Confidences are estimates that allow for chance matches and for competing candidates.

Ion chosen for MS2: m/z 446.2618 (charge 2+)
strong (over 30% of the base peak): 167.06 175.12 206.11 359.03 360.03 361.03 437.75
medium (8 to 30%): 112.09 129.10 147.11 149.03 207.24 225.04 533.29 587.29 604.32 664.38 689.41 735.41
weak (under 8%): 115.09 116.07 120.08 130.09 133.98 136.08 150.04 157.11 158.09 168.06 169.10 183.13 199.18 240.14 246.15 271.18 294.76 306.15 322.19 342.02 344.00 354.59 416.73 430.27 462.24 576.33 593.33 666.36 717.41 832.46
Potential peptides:
#1 RAAYAALR | very high
Modifications: none; Formula: C39H66N14O10; Precursor mass error: +0.5 ppm; Matched intensity: 38%; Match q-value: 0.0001; Protein match: Small ribosomal subunit protein uS3 (rps3, Q8U004); Precursor neutral mass: 890.509 Da; Order not shown by the fragments: none
Explained peaks: {"175.12": "y1", "430.27": "y4", "593.33": "y5", "664.38": "y6", "735.41": "y7", "462.24": "b4", "533.29": "b5", "604.32": "b6", "717.41": "b7", "157.11": "y1-H2O", "158.09": "y1-NH3", "271.18": "y2-NH3", "587.29": "b6-NH3", "576.33": "a6", "689.41": "a7", "437.75": "p-NH3^2+", "306.15": "internal AAY", "112.09": "imm R-NH3", "136.08": "imm Y"}

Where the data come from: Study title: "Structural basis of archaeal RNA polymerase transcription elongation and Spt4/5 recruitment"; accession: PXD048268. Organism: Pyrococcus furiosus. Sample conditions: material: His-tag affinity eluate from cell lysate; genotype: His-tagged rpoD (RNA polymerase subunit D); treatment: pulldown bait: His-tagged RNA polymerase; time: 12 hours growth; medium: half-strength SME with yeast extract, peptone, pyruvate; setting: 95 °C, anaerobic. Cleaved with trypsin. Mass spectrometer used: Q Exactive HF.